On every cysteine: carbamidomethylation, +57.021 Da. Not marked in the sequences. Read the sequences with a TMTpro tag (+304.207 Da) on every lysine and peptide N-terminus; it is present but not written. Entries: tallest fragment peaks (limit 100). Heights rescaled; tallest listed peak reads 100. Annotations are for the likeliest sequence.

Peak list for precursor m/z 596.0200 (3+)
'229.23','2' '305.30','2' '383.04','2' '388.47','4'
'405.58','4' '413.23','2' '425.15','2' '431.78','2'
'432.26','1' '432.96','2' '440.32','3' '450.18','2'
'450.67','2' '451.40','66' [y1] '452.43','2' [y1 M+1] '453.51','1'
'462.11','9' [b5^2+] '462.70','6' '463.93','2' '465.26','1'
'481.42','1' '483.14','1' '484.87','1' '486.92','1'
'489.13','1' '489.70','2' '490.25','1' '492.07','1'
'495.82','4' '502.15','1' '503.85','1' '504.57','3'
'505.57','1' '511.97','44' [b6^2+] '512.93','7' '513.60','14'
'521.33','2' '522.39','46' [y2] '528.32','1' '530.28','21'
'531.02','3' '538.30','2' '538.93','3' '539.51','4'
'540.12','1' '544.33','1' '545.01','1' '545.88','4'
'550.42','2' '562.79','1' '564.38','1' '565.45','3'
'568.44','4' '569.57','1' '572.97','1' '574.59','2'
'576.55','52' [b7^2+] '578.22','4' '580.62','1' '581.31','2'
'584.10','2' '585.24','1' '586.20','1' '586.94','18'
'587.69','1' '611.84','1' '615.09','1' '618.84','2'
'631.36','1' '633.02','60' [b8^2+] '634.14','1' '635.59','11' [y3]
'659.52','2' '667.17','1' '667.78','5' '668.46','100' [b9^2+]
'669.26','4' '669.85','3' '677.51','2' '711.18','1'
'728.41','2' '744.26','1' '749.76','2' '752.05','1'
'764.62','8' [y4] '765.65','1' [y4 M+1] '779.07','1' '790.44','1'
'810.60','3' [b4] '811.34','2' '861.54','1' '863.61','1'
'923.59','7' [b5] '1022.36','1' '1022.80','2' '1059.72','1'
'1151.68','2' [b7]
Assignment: VMQM[+15.9949]LVELAK 65% or VM[+15.9949]QMLVELAK 35%
The doubt is over which residue is modified.

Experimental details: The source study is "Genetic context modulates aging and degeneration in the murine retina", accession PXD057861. The origin of the sample is Mus musculus. The digest was prepared with trypsin. Run on Orbitrap Eclipse, fragmented with CID. The fragment scans are low resolution (about ±0.5 m/z).